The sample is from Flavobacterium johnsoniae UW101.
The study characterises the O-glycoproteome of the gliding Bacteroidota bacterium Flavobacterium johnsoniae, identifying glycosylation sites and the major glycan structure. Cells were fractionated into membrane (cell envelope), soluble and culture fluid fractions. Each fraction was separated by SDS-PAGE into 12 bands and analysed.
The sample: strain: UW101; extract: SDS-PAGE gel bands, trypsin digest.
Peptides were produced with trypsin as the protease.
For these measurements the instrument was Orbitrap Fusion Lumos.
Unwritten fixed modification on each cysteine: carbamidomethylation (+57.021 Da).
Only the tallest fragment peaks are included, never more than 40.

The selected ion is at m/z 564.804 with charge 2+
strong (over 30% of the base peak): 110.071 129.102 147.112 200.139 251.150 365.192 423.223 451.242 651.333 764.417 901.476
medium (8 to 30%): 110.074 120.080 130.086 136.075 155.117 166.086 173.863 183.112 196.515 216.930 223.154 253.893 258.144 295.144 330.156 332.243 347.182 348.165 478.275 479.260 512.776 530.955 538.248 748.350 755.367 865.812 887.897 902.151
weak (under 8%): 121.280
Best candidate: NIHLLDFEK, near certain, 99%
PTMs: none
Theoretical neutral mass: 1127.5975 Da
Explained intensity: 78%
Bonds covered: 6 of 8
Protein: DUF4129 domain-containing protein (Fjoh_2231, A5FHQ5)
Residues: 154-162
Taxon: Flavobacterium johnsoniae
Residues the ladder does not order: N1-I2, F7-E8
Assignments: imm. H 110.071; imm. F 120.080; y1-H2O 129.102; y1-NH3 130.086; y1 147.112; a2 200.139; internal IH-CO 223.154; internal IH 251.150; y2-H2O 258.144; b3-H2O 347.182; b3-NH3 348.165; b3 365.192; y3 423.223; y7(2+) 451.242; b4 478.275; internal HLLD 479.260; y4 538.248; y5 651.333; y6 764.417; y7 901.476